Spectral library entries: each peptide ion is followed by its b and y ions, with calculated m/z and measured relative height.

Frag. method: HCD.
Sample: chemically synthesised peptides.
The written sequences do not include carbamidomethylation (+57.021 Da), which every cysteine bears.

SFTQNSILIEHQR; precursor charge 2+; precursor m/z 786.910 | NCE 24
-----
peak 175.12 / 1428 y1
peak 235.11 / 1428 b2
peak 303.18 / 2856 y2
peak 440.24 / 4285 y3
peak 569.28 / 8569 y4
peak 619.34 / 2856 y10^2
peak 669.86 / 8569 y11^2
peak 682.36 / 5713 y5
peak 795.45 / 10000 y6
peak 908.53 / 4285 y7
peak 995.56 / 4285 y8
peak 1109.61 / 4285 y9
-----

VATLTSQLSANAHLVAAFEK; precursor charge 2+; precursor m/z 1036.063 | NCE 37
-----
peak 147.11 / 4099 y1
peak 171.11 / 6602 b2
peak 272.16 / 10000 b3
peak 276.16 / 2500 y2
peak 423.22 / 3301 y3
peak 494.26 / 4700 y4
peak 565.30 / 6201 y5
peak 664.37 / 4900 y6
peak 777.45 / 2700 y7
peak 914.51 / 3899 y8
peak 985.55 / 2100 y9
peak 1099.59 / 2300 y10
peak 1170.63 / 1300 y11
peak 1257.66 / 3999 y12
peak 1585.83 / 1801 y15
peak 1686.88 / 1801 y16
-----

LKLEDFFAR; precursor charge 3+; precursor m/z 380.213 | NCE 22
-----
peak 175.12 / 1000 y1
peak 197.12 / 1400 y3^2
peak 242.19 / 600 b2
peak 246.16 / 6699 y2
peak 270.65 / 800 y4^2
peak 300.17 / 800 b5^2
peak 355.27 / 200 b3
peak 373.71 / 200 b6^2
peak 393.22 / 10000 y3
peak 449.23 / 100 y7^2
peak 484.31 / 400 b4
peak 513.27 / 2800 y8^2
peak 540.29 / 1500 y4
peak 599.34 / 3201 b5
peak 655.32 / 700 y5
peak 746.41 / 1500 b6
peak 784.36 / 300 y6
peak 897.45 / 200 y7
-----

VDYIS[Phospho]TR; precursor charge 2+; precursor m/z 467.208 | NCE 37
-----
peak 175.12 / 10000 y1
peak 215.10 / 8999 b2
peak 276.17 / 7300 y2
peak 443.16 / 2100 y3
-----

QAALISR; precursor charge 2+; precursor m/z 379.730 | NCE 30
-----
peak 175.12 / 2600 y1
peak 200.10 / 800 b2
peak 244.66 / 400 y4^2
peak 262.15 / 5298 y2
peak 271.14 / 400 b3
peak 375.24 / 9702 y3
peak 488.32 / 5000 y4
peak 559.36 / 10000 y5
peak 630.39 / 2400 y6
-----

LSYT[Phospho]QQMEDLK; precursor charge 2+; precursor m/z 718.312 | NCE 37
-----
peak 147.11 / 8301 y1
peak 201.12 / 3999 b2
peak 260.20 / 10000 y2
peak 375.22 / 2600 y3
peak 504.27 / 2400 y4
peak 635.31 / 5601 y5
peak 763.37 / 3799 y6
peak 891.42 / 3401 y7
-----

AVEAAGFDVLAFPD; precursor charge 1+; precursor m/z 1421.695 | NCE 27
-----
peak 171.11 / 100 b2
peak 231.10 / 600 y2
peak 300.16 / 300 b3
peak 371.19 / 800 b4
peak 378.17 / 500 y3
peak 442.23 / 1300 b5
peak 499.25 / 1000 b6
peak 562.29 / 100 y5
peak 646.32 / 2700 b7
peak 661.36 / 200 y6
peak 761.35 / 4800 b8
peak 776.38 / 300 y7
peak 860.41 / 7402 b9
peak 973.50 / 7598 b10
peak 980.47 / 100 y9
peak 1044.54 / 10000 b11
peak 1191.60 / 6201 b12
-----

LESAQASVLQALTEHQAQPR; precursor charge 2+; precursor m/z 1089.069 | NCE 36
-----
peak 175.12 / 5000 y1
peak 243.13 / 5000 b2
peak 272.17 / 4299 y2
peak 330.17 / 2200 b3
peak 400.23 / 2500 y3
peak 401.20 / 1300 b4
peak 471.27 / 2800 y4
peak 599.33 / 2400 y5
peak 600.30 / 1300 b6
peak 736.38 / 7598 y6
peak 865.43 / 3000 y7
peak 966.48 / 6899 y8
peak 1079.56 / 5698 y9
peak 1150.60 / 8301 y10
peak 1278.65 / 8101 y11
peak 1391.74 / 10000 y12
peak 1490.81 / 2900 y13
peak 1577.84 / 4700 y14
peak 1578.81 / 2000 b15
peak 1648.88 / 3501 y15
-----

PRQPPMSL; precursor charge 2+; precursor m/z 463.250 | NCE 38
-----
peak 132.10 / 6099 y1
peak 219.13 / 5000 y2
peak 240.14 / 7202 b4^2
peak 254.16 / 5098 b2
peak 288.67 / 3101 b5^2
peak 350.17 / 500 y3
peak 382.22 / 10000 b3
peak 447.23 / 900 y4
peak 479.27 / 1700 b4
peak 544.28 / 800 y5
peak 576.33 / 400 b5
peak 707.37 / 3899 b6
peak 794.40 / 1000 b7
peak 828.44 / 300 y7
-----

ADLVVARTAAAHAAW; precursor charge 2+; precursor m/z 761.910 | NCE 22
-----
peak 205.10 / 300 y1
peak 300.16 / 300 b3
peak 347.17 / 200 y3
peak 399.22 / 300 b4
peak 484.23 / 900 y4
peak 498.29 / 100 b5
peak 555.27 / 500 y5
peak 562.80 / 100 y11^2
peak 588.83 / 3701 b12^2
peak 612.34 / 200 y12^2
peak 624.35 / 7100 b13^2
peak 626.30 / 300 y6
peak 659.86 / 10000 b14^2
peak 668.88 / 2200 y13^2
peak 725.43 / 100 b7
peak 897.52 / 300 b9
peak 968.55 / 400 b10
peak 1025.53 / 200 y10
peak 1039.59 / 1200 b11
peak 1124.60 / 200 y11
peak 1176.65 / 300 b12
-----

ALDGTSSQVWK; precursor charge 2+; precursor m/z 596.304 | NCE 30
-----
peak 147.11 / 1600 y1
peak 185.13 / 4500 b2
peak 300.16 / 1300 b3
peak 333.19 / 1899 y2
peak 357.18 / 200 b4
peak 432.26 / 900 y3
peak 560.32 / 200 y4
peak 647.35 / 1100 y5
peak 734.38 / 3101 y6
peak 835.43 / 1200 y7
peak 859.42 / 200 b9
peak 892.45 / 3501 y8
peak 1007.48 / 10000 y9
-----

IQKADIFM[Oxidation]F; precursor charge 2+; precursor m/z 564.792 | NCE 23
-----
peak 166.09 / 2181 y1
peak 242.15 / 6001 b2
peak 313.12 / 6729 y2
peak 370.24 / 728 b3
peak 408.73 / 1091 b7^2
peak 441.28 / 545 b4
peak 460.19 / 3999 y3
peak 482.25 / 10000 b8^2
peak 508.25 / 1091 y8^2
peak 573.27 / 545 y4
peak 669.39 / 2727 b6
peak 688.30 / 364 y5
peak 759.34 / 728 y6
peak 816.46 / 3818 b7
peak 887.43 / 5820 y7
peak 963.50 / 1455 b8
peak 1015.49 / 1637 y8
-----

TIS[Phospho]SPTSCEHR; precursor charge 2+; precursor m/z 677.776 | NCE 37
-----
peak 175.12 / 1801 y1
peak 215.14 / 1300 b2
peak 312.18 / 2100 y2
peak 344.65 / 200 y5^2
peak 382.14 / 300 b3
peak 441.22 / 400 y3
peak 443.70 / 2100 y7^2
peak 487.21 / 300 y8^2
peak 601.25 / 800 y4
peak 688.28 / 2100 y5
peak 789.33 / 2800 y6
peak 886.38 / 10000 y7
peak 973.42 / 1899 y8
peak 1140.41 / 200 y9
-----